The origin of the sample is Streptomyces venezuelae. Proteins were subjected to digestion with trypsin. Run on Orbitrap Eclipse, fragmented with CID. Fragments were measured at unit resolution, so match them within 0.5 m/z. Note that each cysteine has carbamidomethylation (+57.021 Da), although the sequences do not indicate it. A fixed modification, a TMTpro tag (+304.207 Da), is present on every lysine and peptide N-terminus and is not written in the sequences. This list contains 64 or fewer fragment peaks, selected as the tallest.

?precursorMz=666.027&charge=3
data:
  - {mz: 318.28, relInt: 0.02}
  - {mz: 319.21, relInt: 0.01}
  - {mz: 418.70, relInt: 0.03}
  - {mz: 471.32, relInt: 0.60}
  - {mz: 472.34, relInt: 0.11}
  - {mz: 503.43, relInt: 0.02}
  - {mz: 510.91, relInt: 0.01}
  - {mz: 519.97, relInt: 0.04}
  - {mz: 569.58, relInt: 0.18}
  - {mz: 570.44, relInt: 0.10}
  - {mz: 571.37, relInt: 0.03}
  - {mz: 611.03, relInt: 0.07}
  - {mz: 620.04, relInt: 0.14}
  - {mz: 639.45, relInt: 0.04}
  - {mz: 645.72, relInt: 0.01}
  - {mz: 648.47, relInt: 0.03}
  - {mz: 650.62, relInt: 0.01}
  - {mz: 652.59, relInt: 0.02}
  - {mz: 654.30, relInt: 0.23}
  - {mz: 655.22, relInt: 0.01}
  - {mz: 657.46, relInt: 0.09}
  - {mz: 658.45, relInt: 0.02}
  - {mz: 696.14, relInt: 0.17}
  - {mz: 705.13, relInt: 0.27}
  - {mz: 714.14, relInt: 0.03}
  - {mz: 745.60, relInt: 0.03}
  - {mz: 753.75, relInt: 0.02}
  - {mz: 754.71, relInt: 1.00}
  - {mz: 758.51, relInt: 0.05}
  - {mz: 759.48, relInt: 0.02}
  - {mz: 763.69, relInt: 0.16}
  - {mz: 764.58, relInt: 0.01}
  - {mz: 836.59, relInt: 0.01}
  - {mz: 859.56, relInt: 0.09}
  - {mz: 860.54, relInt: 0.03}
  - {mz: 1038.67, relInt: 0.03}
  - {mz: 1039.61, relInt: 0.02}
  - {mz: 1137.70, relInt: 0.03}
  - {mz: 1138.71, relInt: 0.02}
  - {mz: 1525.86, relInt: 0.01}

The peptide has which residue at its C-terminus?
Residue: arginine (R).

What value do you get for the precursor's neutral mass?
Applying (m/z − 1.00728) × 3 yields 1995.059 Da.

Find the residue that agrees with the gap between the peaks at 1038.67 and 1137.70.
The separation is 99.03, consistent with valine (V) at residue mass 99.07.

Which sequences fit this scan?
VVFGESDVTTSVPAQR (confident)

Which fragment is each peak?
471.32 -> y4; 472.34 -> y4 M+1; 503.43 -> b2; 519.97 -> b7²⁺; 569.58 -> b8²⁺; 570.44 -> y5; 571.37 -> y5 M+1; 611.03 -> b9-H2O²⁺; 620.04 -> b9²⁺; 639.45 -> y6-H2O; 657.46 -> y6; 658.45 -> y6 M+1; 705.13 -> b11-H2O²⁺; 714.14 -> b11²⁺; 754.71 -> b12-H2O²⁺; 758.51 -> y7; 759.48 -> y7 M+1; 763.69 -> b12²⁺; 836.59 -> b5; 859.56 -> y8; 860.54 -> y8 M+1; 1038.67 -> b7; 1039.61 -> b7 M+1; 1137.70 -> b8; 1138.71 -> b8 M+1; 1525.86 -> b12

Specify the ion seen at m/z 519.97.
Peak at m/z 519.97, assigned b7²⁺: the first 7 residues (VVFGESD), charge 2+.

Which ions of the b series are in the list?
b2, b5, b7, b8, b9, b11 and b12.

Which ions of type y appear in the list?
y4, y5, y6, y7 and y8.

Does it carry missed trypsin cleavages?
None.